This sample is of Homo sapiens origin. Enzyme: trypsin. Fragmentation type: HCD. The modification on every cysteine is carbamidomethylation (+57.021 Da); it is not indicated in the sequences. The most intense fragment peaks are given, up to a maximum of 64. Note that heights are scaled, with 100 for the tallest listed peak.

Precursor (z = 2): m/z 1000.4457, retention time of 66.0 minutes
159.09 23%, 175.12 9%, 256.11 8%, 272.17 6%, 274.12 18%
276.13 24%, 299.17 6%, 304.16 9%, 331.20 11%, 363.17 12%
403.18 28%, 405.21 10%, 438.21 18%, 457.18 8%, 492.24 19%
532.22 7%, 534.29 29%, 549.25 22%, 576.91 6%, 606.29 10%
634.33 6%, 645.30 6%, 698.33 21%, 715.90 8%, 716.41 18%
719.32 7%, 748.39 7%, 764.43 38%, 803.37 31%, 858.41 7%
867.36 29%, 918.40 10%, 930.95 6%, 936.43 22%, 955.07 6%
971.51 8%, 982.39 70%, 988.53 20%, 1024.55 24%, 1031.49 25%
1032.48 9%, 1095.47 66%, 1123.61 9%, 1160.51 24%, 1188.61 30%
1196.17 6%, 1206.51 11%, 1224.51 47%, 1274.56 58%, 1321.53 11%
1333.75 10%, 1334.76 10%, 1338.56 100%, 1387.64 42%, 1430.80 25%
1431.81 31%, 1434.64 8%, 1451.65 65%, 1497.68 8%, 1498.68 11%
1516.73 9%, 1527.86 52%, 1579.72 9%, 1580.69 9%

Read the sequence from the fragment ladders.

From precursor m/z 1000.4457 and charge 2+, the neutral mass comes to 1998.877 Da.

y series, reading in from the C-terminus, initial value water plus a proton (19.018):
y1 175.12: +156.10 = R
y2 304.16: +129.04 = E
y3 405.21: +101.05 = T
y4 492.24: +87.03 = S
y5 606.29: +114.05 = N
y7 867.36: +261.07 = a gap consistent with C(+57.02) + T, or M(+15.99) + N
y8 982.39: +115.03 = D
y9 1095.47: +113.08 = L/I
y10 1224.51: +129.04 = E
y11 1338.56: +114.05 = N
y12 1451.65: +113.09 = L/I
The last y ion falls 548.23 short of MH+, which corresponds to an unresolved gap

b ladder as read from the N-terminus, with a proton (1.007) as the base:
b2 274.12: +273.11 = a gap consistent with C(+57.02) + L/I, or S + W
b4 549.25: +275.13 = a gap consistent with F + Q, or K + M(+15.99)

These steps get as far as [273.11 Da][275.13 Da]LNELD[261.07 Da]NSTER, leaving the gaps open. L stands for leucine or isoleucine, which have the same mass.

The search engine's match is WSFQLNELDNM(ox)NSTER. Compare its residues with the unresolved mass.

273.11 Da is WS, whose residues add up to 273.111.
275.13 Da is FQ, whose residues add up to 275.127.
261.07 Da is NM(ox), whose residues add up to 261.078.
Its calculated mass is 1998.874 Da, and the precursor gives 1998.877.

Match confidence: near certain
Peak assignments: 1338.56 y11, 982.39 y8, 1095.47 y9, 1451.65 y12, 1274.56 y11-CH4SO, 1224.51 y10, 1387.64 y12-CH4SO, 803.37 y7-CH4SO, 867.36 y7, 403.18 b3-H2O, 1160.51 y10-CH4SO, 276.13 int. FQ, 159.09 imm. W, 549.25 b4, 492.24 y4, 274.12 b2, 363.17 int. SFQ, 1321.53 y11-NH3, 1206.51 y10-H2O, 918.40 y8-CH4SO, 606.29 y5, 405.21 y3, 304.16 y2, 175.12 y1, 256.11 b2-H2O, 532.22 b4-NH3, 645.30 b5-NH3